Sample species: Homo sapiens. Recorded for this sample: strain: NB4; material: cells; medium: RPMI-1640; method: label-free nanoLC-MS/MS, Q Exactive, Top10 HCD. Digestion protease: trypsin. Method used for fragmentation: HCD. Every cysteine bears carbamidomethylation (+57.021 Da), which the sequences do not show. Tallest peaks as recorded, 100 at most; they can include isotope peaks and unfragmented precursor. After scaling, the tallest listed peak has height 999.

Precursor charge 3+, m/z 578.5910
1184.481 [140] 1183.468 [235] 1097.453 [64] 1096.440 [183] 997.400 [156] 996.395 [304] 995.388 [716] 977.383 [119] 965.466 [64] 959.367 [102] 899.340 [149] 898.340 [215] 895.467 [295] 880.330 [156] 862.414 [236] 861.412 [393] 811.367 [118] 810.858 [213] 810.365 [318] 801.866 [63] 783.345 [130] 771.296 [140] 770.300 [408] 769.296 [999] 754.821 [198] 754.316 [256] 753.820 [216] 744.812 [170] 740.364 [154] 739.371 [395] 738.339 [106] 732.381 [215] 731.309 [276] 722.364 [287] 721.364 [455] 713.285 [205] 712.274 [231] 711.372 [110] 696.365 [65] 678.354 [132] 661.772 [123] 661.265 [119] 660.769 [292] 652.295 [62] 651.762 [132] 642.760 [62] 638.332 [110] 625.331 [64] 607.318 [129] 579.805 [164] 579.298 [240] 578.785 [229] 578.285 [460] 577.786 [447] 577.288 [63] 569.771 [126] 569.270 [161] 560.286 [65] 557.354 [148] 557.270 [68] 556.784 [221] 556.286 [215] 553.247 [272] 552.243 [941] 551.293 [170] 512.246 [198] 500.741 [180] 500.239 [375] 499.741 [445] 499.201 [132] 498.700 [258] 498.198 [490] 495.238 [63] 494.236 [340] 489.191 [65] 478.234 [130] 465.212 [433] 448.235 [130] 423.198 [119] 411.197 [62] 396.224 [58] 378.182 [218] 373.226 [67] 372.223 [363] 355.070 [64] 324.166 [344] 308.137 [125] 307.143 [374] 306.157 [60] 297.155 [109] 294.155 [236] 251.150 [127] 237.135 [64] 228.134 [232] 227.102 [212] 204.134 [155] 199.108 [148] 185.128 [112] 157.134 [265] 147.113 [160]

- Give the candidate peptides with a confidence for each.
  (+43.01)-AISVHSTPEGCSSACK
P(correct): 99%

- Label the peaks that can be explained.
  147.113 [y1+], 307.143 [y2+], 378.182 [y3+], 465.212 [y4+], 552.243 [y5+], 712.274 [y6+], 769.296 [y7+], 898.340 [y8+], 995.388 [y9+], 498.198 [y9++], 1096.440 [y10+], 1183.468 [y11+], 660.769 [y12++], 753.820 [y14++], 810.365 [y15++], 228.134 [b2+], 551.293 [b5+], 739.371 [b7+], 965.466 [b9+], 880.330 [y8-H2O+], 977.383 [y9-H2O+], 489.191 [y9-H2O++], 651.762 [y12-H2O++], 744.812 [y14-H2O++], 297.155 [b3-H2O+], 396.224 [b4-H2O+], 721.364 [b7-H2O+], 711.372 [a7+], 199.108 [internal-TP], 227.102 [internal-PE], 237.135 [internal-VH], 306.157 [internal-SVH-H2O], 324.166 [internal-SVH], 411.197 [internal-SVHS], 423.198 [internal-HSTP], 498.700 [y9++ isotope], 499.201 [y9++ 2nd isotope], 553.247 [y5+ isotope], 661.265 [y12++ isotope], 661.772 [y12++ 2nd isotope], 722.364 [b7-H2O+ isotope], 754.316 [y14++ isotope], 754.821 [y14++ 2nd isotope], 770.300 [y7+ isotope], 899.340 [y8+ isotope], 996.395 [y9+ isotope], 997.400 [y9+ 2nd isotope], 1097.453 [y10+ isotope], 1184.481 [y11+ isotope]

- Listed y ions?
  y1, y2, y3, y4, y5, y6, y7, y8, y9, y10, y11, y12, y14 and y15.

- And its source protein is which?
  Insulin-like growth factor 2 mRNA-binding protein 1 (IGF2BP1, Q9NZI8), residues 243 to 258.

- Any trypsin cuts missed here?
  No missed sites.